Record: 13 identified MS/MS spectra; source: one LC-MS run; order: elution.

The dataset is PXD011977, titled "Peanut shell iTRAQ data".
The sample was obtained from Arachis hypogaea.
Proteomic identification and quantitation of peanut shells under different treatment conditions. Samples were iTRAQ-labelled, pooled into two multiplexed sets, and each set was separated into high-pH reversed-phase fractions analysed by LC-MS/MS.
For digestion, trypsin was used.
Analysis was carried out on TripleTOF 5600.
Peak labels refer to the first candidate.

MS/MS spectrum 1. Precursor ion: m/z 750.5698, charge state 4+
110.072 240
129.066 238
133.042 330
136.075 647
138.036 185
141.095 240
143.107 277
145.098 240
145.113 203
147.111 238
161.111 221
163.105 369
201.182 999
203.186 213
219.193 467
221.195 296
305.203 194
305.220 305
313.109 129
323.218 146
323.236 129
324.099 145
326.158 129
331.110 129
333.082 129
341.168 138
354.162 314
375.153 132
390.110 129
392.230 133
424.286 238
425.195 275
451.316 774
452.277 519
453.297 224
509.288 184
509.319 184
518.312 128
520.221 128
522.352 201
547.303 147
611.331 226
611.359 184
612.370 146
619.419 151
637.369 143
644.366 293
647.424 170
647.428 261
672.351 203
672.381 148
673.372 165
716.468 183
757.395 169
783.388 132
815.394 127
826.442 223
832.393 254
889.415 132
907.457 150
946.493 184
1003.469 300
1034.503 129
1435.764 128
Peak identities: y1 +K[+304.2054] at 451.316; y2 +C[+57.0215] at 611.359; y4 +SQ at 826.442; b1 +[+304.2054]-F at 452.277; b4 +GYC[+57.0215] at 832.393; b5 +G at 889.415; b6 +N at 1003.469; a1 at 424.286; a3 at 644.366; int(C[+57.0215]GD) at 333.082; int(C[+57.0215]GDG) at 390.110; C(cam) immonium at 133.042; Y immonium at 136.075
ID: [+304.2054]-FGYC[+57.0215]GNTNDYC[+57.0215]GDGC[+57.0215]QSQC[+57.0215]K[+304.2054]
Confidence: 90%
Molecular formula: C108[13C]14H183N35[15N]2O43S4
Neutral mass: 2998.250 Da

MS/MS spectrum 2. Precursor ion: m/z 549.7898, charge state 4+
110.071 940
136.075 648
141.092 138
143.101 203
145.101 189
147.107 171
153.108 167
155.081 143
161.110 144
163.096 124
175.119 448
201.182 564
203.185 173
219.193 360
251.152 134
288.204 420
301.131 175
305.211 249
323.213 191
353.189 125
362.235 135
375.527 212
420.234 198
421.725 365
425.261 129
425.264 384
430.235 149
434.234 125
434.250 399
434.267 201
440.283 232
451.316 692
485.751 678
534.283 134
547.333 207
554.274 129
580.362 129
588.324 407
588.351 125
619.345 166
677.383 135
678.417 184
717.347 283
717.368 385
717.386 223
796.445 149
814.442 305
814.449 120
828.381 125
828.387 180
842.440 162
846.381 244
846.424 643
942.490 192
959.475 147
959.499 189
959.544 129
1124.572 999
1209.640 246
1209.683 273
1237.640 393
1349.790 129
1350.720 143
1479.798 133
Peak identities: y1 +R at 175.119; y2 +L at 288.204; y3 +H at 425.261; y4 +Y at 588.324; y5 +E at 717.368; y6 +E at 846.424; y7 +L at 959.499; b1 +[+304.2054]-D at 420.234; b3^2+ +RE at 353.189; b4 +H at 842.440; b4^2+ at 421.725; b5^2+ +Q at 485.751; b6^2+ +P at 534.283; b7 +G at 1124.572; b7^3+ at 375.527; b8 +L at 1237.640; b8^2+ at 619.345; b9 +L at 1350.720; b10 +E at 1479.798; y6-H2O at 828.387; y10-NH3 at 1209.640; b7-NH3^2+ at 554.274; a3 at 677.383; a4 at 814.449; int(PG) at 155.081; int(HL) at 251.152; int(YH) at 301.131; H immonium at 110.071; Y immonium at 136.075; whole tag at 305.211
ID: [+304.2054]-DREHQPGLLEEYHLR
Confidence: 99%
Molecular formula: C89[13C]7H150N29[15N]O29
Neutral mass: 2195.130 Da

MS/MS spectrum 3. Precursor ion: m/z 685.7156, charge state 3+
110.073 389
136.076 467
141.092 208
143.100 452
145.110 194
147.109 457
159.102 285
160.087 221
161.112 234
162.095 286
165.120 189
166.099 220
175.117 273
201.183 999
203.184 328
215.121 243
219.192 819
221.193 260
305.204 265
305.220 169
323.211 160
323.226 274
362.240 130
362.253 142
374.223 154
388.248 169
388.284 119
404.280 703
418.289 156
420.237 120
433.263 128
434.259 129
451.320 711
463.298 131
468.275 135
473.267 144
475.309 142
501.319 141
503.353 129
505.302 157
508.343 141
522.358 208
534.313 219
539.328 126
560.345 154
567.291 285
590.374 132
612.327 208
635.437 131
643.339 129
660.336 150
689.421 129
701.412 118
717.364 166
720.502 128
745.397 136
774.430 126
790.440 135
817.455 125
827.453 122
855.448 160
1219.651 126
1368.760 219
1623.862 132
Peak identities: y1 +K[+304.2054] at 451.320; y2 +A at 522.358; y3 +I at 635.437; b1 +[+304.2054]-V at 404.280; b2 +V at 503.353; b4 +GE at 689.421
ID: [+304.2054]-VVGEQQMSADAIAK[+304.2054]
Confidence: 90%
Molecular formula: C74[13C]14H151N23[15N]2O28S
Neutral mass: 2054.125 Da

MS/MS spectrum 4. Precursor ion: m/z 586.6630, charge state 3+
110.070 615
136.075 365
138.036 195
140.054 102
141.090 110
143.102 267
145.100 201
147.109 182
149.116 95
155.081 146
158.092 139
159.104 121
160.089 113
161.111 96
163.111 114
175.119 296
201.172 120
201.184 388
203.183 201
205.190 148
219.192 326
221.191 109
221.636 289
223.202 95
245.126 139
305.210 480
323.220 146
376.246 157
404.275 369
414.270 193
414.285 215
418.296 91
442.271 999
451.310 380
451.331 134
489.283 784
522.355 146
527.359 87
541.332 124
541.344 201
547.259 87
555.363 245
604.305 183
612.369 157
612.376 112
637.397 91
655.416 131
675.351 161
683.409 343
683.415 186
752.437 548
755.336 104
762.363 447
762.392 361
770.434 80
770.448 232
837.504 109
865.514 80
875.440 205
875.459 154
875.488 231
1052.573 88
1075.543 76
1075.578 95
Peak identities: y1 +R at 175.119; y5 at 489.283; y6 +D at 604.305; y7 +A at 675.351; y9 +LS at 875.459; y11 +SI at 1075.578; b1 +[+304.2054]-H at 442.271; b1^2+ at 221.636; b2 +L at 555.363; b3 +Q at 683.415; b4 +S at 770.448; y1-NH3 at 158.092; y2-NH3 at 245.126; b4-H2O at 752.437; b5-H2O at 865.514; a2 at 527.359; a3 at 655.416; H immonium at 110.070
ID: [+304.2054]-HLQSILSADGGLSR
Confidence: 99%
Molecular formula: C68[13C]7H128N23[15N]O24
Protein: glycine--tRNA ligase (Ahy_A04g017085, A0A445D9W9)
Neutral mass: 1756.967 Da

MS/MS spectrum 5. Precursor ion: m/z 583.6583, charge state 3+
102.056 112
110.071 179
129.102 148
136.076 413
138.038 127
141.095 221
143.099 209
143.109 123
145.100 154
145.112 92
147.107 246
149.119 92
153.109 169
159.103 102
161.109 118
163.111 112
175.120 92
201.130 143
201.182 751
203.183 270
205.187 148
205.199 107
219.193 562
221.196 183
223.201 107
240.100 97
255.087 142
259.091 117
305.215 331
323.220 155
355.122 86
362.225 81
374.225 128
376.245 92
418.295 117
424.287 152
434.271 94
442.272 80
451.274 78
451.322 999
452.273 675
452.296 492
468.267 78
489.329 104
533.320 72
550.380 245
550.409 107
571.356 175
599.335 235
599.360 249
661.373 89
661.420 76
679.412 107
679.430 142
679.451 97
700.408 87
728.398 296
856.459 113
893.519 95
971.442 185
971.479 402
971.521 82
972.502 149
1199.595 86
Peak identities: y1 +K[+304.2054] at 451.322; y2 +V at 550.380; y3 +E at 679.430; y5 +DV at 893.519; b1 +[+304.2054]-F at 452.273; b2 +F at 599.360; b3 +E at 728.398; b4 +Q at 856.459; b5 +D at 971.479; b7 +VE at 1199.595; y3-H2O at 661.420; a1 at 424.287; a2 at 571.356; a3 at 700.408; E immonium at 102.056; whole tag at 305.215
ID: [+304.2054]-FFEQDVEVK[+304.2054]
Confidence: 99%
Molecular formula: C67[13C]14H125N17[15N]2O23
Neutral mass: 1747.953 Da

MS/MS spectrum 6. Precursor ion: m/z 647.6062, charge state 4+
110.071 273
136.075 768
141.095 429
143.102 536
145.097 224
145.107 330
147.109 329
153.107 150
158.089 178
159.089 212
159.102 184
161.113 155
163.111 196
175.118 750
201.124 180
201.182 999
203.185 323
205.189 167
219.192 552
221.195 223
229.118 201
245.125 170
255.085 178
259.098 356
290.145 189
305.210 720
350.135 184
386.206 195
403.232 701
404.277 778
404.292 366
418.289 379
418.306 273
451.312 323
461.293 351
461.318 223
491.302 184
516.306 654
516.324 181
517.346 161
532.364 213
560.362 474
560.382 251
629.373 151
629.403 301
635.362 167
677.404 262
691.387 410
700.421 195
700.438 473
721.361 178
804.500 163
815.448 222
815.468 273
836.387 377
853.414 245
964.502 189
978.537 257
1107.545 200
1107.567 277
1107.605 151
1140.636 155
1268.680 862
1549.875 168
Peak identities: y1 +R at 175.118; y2 +D at 290.145; y3 +L at 403.232; y4 +L at 516.306; y5 +L at 629.403; y6 +A at 700.438; y7 +D at 815.468; y8 +Y at 978.537; y9 +E at 1107.567; b1 +[+304.2054]-V at 404.277; b4 +SDD at 721.361; b5 +D at 836.387; b6 +K[+304.2054] at 1268.680; b7^2+ +L at 691.387; y3-NH3 at 386.206; b15-H2O^2+ at 1140.636; int(YDA) at 350.135; Y immonium at 136.075; whole tag at 305.210
ID: [+304.2054]-VSDDDK[+304.2054]LVEYDALLLDR
Confidence: 99%
Molecular formula: C100[13C]14H187N27[15N]2O38
Neutral mass: 2586.396 Da

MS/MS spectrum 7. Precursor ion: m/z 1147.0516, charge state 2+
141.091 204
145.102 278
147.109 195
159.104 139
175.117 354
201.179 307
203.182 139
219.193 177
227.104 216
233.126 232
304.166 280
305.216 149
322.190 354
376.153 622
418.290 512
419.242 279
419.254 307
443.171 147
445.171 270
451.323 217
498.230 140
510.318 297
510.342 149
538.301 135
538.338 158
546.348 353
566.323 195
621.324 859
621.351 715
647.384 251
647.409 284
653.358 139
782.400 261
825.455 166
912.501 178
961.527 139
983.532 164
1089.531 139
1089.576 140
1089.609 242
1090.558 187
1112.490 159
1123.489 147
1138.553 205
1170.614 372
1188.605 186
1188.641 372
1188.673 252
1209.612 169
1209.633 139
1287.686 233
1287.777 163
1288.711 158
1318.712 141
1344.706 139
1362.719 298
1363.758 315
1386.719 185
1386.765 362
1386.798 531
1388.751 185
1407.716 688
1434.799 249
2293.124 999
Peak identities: y1 +R at 175.117; y2 +F at 322.190; y5 +GLE at 621.324; b1 +[+304.2054]-N at 419.254; b2 +F at 566.323; b3 +S at 653.358; b4 +E at 782.400; a2 at 538.338; p-NH3^2+ at 1138.553
ID: [+304.2054]-NFSEPEDLSAYDGLEFR
Confidence: 90%
Molecular formula: C95[13C]7H149N24[15N]O35
Protein: NADH:ubiquinone oxidoreductase intermediate-associated protein 30 domain-containing protein (Ahy_B10g106561, A0A444XBU1)
Neutral mass: 2292.089 Da

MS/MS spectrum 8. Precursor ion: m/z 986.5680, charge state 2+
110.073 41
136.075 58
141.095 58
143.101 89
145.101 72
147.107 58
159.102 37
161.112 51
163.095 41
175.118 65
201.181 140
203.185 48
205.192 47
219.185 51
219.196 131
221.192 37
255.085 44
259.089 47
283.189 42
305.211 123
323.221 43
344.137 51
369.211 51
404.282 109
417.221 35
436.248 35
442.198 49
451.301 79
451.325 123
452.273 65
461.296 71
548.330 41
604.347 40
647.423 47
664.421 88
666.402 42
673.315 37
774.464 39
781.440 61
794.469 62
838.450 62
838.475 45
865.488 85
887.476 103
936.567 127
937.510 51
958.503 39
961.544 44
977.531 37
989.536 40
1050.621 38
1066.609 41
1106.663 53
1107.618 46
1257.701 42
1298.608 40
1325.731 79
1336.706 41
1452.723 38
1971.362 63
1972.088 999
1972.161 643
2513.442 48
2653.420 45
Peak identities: y1 +K[+304.2054] at 451.325; y4 +GGV at 664.421; y9 at 1107.618; y11 +FA at 1325.731; b1 +[+304.2054]-V at 404.282; b2 +G at 461.296; b3 +S at 548.330; b5 +VF at 794.469; b9 at 1106.663; whole tag at 305.211
ID: [+304.2054]-VGSVFAALGSDGGVK[+304.2054]
Confidence: 90%
Molecular formula: C74[13C]14H146N22[15N]2O26
Neutral mass: 1971.121 Da

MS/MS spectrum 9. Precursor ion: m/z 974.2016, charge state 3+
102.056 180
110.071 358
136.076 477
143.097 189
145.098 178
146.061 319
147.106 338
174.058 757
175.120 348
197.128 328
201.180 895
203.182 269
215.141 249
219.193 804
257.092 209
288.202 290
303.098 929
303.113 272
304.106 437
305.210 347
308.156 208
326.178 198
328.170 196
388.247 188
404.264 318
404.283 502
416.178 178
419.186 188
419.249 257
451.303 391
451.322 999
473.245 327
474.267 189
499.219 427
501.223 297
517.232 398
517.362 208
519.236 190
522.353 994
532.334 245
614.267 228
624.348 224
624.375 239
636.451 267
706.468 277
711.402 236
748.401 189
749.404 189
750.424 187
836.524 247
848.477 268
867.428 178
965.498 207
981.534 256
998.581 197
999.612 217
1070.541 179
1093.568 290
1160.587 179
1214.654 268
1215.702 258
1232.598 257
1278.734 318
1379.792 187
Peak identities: y1 +K[+304.2054] at 451.322; y8 at 1278.734; y9 +T at 1379.792; b1 +[+304.2054]-V at 404.283; b3 +GY at 624.375; b4 +S at 711.402; b8 at 1070.541; b7-H2O at 965.498; Y immonium at 136.076
ID: [+304.2054]-VGYSSQGSGSTLITPFLDNQLK[+304.2054]
Confidence: 90%
Molecular formula: C116[13C]14H210N32[15N]2O41
Protein: Proteasome subunit beta (Ahy_A02g006243, A0A445E9A2)
Neutral mass: 2919.583 Da

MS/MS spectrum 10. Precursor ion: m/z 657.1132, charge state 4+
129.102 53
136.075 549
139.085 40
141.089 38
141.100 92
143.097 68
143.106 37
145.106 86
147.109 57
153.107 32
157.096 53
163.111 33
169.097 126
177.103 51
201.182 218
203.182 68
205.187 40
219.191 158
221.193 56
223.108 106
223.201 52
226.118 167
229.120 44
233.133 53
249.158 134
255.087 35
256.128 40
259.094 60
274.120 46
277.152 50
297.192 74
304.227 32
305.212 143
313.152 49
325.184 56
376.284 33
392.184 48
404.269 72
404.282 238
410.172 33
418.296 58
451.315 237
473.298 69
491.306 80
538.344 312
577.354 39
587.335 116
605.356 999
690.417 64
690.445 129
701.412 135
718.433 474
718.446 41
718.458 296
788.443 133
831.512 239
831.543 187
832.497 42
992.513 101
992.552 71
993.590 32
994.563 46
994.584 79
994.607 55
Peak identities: y1 +K[+304.2054] at 451.315; y2 +S at 538.344; y3 +Y at 701.412; y4 +S at 788.443; y6 +GF at 992.552; b1 +[+304.2054]-V at 404.282; b2 +S at 491.306; b3 +N at 605.356; b4 +I at 718.446; b5 +I at 831.512; b6 +Y at 994.584; b2-H2O at 473.298; b3-H2O at 587.335; a1 at 376.284; a3 at 577.354; a4 at 690.445; int(GV-CO) at 129.102; int(PA-CO) at 141.100; int(GV) at 157.096; int(PA) at 169.097; int(PAG) at 226.118; int(IY-CO) at 249.158; int(SPA) at 256.128; int(IY) at 277.152; int(SPAG) at 313.152; int(PAGV) at 325.184; Y immonium at 136.075; whole tag at 305.212
ID: [+304.2054]-VSNIIYLDSPAGVGFSYSK[+304.2054]
Confidence: 99%
Molecular formula: C107[13C]14H189N27[15N]2O35
Neutral mass: 2624.424 Da

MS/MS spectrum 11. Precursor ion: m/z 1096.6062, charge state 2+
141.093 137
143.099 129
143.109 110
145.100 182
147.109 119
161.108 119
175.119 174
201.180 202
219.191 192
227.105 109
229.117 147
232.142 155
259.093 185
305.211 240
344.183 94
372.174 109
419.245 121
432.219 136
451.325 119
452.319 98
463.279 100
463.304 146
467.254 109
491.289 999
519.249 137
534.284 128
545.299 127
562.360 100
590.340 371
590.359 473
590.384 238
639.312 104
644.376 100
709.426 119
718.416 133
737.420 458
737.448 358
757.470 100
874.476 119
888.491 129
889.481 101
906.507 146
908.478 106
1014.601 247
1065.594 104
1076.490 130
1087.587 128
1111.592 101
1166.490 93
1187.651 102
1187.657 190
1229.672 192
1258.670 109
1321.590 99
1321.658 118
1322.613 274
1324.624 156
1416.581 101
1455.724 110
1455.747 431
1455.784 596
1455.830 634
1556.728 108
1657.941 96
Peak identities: y1 +R at 175.119; y2 +G at 232.142; y4 +AE at 432.219; y5 +L at 545.299; y6 +V at 644.376; y7 +I at 757.470; y10 +SGI at 1014.601; y12 +TN at 1229.672; y14 +PE at 1455.784; b1 +[+304.2054]-W at 491.289; b2 +V at 590.359; b3 +F at 737.420; y11-NH3 at 1111.592; a1 at 463.304; a2 at 562.360; a3 at 709.426; p-H2O^2+ at 1087.587; whole tag at 305.211
ID: [+304.2054]-WVFPETNSGIIVLAEGR
Confidence: 99%
Molecular formula: C94[13C]7H158N25[15N]O28
Protein: Adenosylhomocysteinase (Ahy_B04g069126, A0A444ZBS6)
Neutral mass: 2191.198 Da

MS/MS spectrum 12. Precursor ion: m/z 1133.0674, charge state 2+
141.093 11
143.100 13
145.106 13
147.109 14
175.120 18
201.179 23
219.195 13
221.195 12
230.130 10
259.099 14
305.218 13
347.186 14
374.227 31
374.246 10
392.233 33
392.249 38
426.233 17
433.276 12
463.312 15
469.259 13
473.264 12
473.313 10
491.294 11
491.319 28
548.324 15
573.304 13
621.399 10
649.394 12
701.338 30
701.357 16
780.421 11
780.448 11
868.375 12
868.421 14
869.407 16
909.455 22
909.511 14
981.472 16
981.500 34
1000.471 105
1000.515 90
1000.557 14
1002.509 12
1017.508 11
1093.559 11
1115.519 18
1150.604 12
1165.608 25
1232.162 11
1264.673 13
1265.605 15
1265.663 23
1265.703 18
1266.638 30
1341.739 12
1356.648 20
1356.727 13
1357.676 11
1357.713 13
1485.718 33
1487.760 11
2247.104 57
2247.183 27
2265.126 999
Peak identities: y1 +R at 175.120; y3 +FF at 469.259; y5 +TM at 701.338; y9 at 1115.519; y12 +GAL at 1356.648; y13 +E at 1485.718; b1 +[+304.2054]-S at 392.249; b2 +V at 491.319; b3 +G at 548.324; b4 +T at 649.394; b5 +M at 780.421; b6 +E at 909.455; b9 +GAL at 1150.604; a2 at 463.312; p at 2265.126
ID: [+304.2054]-SVGTMEGALDGIETMFFR
Confidence: 90%
Molecular formula: C92[13C]7H157N24[15N]O31S2
Neutral mass: 2264.120 Da

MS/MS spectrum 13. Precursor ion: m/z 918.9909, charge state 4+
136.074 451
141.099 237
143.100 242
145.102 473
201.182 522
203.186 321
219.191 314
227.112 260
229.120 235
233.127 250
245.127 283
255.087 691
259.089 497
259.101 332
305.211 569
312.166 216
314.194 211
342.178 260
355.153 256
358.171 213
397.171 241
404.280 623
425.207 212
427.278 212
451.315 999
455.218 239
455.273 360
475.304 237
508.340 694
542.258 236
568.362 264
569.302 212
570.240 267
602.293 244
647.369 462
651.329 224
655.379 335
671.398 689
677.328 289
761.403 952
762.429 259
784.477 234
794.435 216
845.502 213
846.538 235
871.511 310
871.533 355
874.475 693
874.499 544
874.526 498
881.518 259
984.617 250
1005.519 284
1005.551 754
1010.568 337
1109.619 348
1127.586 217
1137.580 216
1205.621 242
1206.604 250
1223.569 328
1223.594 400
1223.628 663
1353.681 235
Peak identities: y1 +K[+304.2054] at 451.315; y2 +G at 508.340; y3 +Y at 671.398; y4 +I at 784.477; y5 +S at 871.511; y6 +I at 984.617; b1 +[+304.2054]-V at 404.280; b4 +AGD at 647.369; b5 +N at 761.403; b6 +I at 874.499; b7 +M at 1005.519; b9 +MS at 1223.594; int(PPF) at 342.178; int(PEEVD) at 570.240; int(PPFIIS) at 655.379; Y immonium at 136.074; whole tag at 305.211
ID: [+304.2054]-VAGDNIMMSPPFIISPEEVDELISIYGK[+304.2054]
Confidence: 90%
Molecular formula: C152[13C]14H266N36[15N]2O50S2
Neutral mass: 3671.934 Da